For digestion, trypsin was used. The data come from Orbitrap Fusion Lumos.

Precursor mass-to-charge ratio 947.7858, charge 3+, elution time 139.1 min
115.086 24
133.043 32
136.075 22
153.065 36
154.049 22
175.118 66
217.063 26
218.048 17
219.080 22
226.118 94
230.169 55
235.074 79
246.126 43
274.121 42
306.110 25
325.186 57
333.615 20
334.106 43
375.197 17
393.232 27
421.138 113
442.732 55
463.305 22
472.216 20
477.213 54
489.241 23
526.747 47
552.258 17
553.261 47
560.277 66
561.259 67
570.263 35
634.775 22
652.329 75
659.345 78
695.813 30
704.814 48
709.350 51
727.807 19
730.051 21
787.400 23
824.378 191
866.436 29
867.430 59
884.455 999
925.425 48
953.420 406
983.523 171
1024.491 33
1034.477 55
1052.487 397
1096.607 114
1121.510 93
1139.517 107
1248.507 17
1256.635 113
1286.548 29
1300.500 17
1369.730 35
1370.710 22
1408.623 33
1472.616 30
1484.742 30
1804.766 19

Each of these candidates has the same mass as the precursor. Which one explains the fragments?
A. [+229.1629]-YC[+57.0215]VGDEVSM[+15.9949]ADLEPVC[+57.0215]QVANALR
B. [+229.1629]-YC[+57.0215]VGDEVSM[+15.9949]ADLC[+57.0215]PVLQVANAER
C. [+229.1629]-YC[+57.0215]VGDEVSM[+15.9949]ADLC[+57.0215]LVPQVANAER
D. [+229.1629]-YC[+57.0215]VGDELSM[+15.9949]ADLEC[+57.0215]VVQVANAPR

C, i.e. [+229.1629]-YC[+57.0215]VGDEVSM[+15.9949]ADLC[+57.0215]LVPQVANAER.

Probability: 99%
Peak assignments:
133.043	imm. C(cam)
136.075	imm. Y
175.118	y1
217.063	int(SM[+15.9949]-H2O)
219.080	int(M[+15.9949]A)
226.118	int(PQ)
230.169	tag ion
235.074	int(SM[+15.9949])
246.126	int(LC[+57.0215]-CO)
274.121	int(LC[+57.0215])
306.110	int(SM[+15.9949]A)
325.186	int(VPQ)
334.106	int(M[+15.9949]AD)
375.197	y3
393.232	b1
421.138	int(SM[+15.9949]AD)
442.732	y8²⁺
472.216	y4-NH3
489.241	y4
553.261	b2
560.277	y5
652.329	b3
659.345	y6
709.350	b4
787.400	y7
824.378	b5
866.436	y8-H2O
867.430	y8-NH3
884.455	y8
925.425	a6
953.420	b6
983.523	y9
1024.491	a7
1034.477	b7-H2O
1052.487	b7
1096.607	y10
1121.510	b8-H2O
1139.517	b8
1256.635	y11
1286.548	b9
1369.730	y12
1408.623	b11-CH4SO
1472.616	b11
1484.742	y13